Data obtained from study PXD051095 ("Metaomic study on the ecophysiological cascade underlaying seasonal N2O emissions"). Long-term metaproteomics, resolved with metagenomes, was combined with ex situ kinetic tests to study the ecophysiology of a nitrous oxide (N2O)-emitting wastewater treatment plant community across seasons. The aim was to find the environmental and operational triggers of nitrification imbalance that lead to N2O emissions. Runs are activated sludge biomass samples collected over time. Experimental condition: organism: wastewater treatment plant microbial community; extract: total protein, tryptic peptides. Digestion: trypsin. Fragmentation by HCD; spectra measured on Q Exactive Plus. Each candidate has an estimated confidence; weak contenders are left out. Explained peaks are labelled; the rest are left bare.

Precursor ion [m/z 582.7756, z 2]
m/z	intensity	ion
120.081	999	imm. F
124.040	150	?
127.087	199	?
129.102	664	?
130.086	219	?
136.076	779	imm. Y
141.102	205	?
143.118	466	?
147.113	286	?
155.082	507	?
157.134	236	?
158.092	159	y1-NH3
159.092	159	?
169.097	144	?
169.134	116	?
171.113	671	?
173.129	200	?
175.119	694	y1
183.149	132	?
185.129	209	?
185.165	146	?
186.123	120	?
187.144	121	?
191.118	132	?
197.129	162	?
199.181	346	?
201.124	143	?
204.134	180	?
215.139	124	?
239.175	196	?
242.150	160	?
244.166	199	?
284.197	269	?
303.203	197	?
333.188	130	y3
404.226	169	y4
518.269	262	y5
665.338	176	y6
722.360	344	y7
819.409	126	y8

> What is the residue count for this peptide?
The peptide is 11 residues long.

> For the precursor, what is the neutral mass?
Result 1163.537 Da; calc: (m/z − 1.00728) × 2.

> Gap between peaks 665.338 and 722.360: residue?
The residue matching the gap of 57.022 is glycine (G), residue mass 57.021.

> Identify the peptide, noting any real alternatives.
[Gln->pyro-Glu]-QYAPGFNASAR
Chance of being right: 99%

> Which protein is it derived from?
Porin (CRU78_04430, A0A6A7RR07, Candidatus Accumulibacter), residues 119 to 129; number of other genes with the same peptide: 1.

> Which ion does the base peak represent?
The peak at m/z 120.081 comes from imm. F, that is, the immonium ion of phenylalanine.